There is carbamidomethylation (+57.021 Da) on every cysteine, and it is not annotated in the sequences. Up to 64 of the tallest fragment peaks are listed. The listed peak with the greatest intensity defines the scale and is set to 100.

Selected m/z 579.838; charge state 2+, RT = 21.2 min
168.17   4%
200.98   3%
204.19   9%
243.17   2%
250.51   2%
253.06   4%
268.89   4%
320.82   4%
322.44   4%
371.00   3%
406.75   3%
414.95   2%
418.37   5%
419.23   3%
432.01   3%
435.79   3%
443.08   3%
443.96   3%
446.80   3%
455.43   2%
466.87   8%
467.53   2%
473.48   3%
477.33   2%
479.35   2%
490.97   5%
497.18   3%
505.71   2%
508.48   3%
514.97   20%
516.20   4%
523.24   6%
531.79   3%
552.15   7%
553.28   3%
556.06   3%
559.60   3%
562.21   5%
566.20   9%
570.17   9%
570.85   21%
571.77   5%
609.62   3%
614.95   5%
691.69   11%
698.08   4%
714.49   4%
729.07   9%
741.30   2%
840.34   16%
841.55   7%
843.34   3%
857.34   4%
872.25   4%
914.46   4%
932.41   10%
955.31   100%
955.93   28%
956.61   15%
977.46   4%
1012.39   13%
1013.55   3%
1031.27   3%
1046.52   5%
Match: LINRIMVDGK
Probability correct: 99%
Close rivals: none
Modified residues: none
Theoretical neutral mass: 1157.6591 Da
Bonds covered: 6 of 9
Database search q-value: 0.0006
Taxon: Trichococcus patagoniensis
Neutral mass: 1157.661 Da
Stretches of unproven order: N3-R4, I5-M6
Identified fragments:
| m/z | ion |
|---|---|
| 204.19 | y2 |
| 479.35 | b4-H2O |
| 497.18 | b4 |
| 570.85 | parent-H2O++ |
| 741.30 | b6 |
| 840.34 | b7 |
| 914.46 | y8-H2O |
| 932.41 | y8 |
| 955.31 | b8 |
| 1012.39 | b9 |
| 1013.55 | b9 13C |

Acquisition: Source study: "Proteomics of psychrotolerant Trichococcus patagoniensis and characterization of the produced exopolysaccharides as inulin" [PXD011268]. Organism of origin: Trichococcus patagoniensis. Conditions of this sample: strain: DSM 18806T; material: cells; treatment: growth at 0 °C; extract: French press lysate, in-gel tryptic digest; fraction: gel slice d. Protease used: trypsin. Which instrument and fragmentation? LTQ Orbitrap and CID. Expect fragment mass errors of up to 0.5 m/z.